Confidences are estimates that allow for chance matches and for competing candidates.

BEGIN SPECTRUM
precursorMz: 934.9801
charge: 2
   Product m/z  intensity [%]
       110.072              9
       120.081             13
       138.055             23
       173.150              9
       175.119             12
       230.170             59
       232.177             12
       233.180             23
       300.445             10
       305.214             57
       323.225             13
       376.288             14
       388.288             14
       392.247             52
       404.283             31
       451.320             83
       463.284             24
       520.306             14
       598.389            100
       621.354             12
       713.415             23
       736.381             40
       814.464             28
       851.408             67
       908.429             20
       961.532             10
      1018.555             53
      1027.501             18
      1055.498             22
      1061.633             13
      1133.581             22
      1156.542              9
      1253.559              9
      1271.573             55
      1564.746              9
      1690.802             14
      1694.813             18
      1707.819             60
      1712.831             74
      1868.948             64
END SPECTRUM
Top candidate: [TMTpro]-SAGTDDGFTDFK[TMTpro] 0.99
Calculated monoisotopic mass: 1867.9449 Da
Error: +0.4 ppm
Intensity explained: 66%
Bonds covered: 11 of 11
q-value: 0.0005
Source protein: Synergin gamma (SYNRG, Q9UMZ2)
Location: 563-574
Fragment matches:
- imm(F), 120.081
- intact tag, 305.214
- b1, 392.247
- y1, 451.320
- b2, 463.284
- b3, 520.306
- y2, 598.389
- b4, 621.354
- y3, 713.415
- b5, 736.381
- y4, 814.464
- b6, 851.408
- b7, 908.429
- y5, 961.532
- y6, 1018.555
- a8, 1027.501
- b8, 1055.498
- y7, 1133.581
- b9, 1156.542
- b10-H2O, 1253.559
- b10, 1271.573
- precursor, 1868.948

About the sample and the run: The sample originates from Homo sapiens. Proteolysis was carried out with trypsin. Spectra were acquired on Q Exactive HF-X. The software merged each recognised isotope cluster into one peak at charge 1.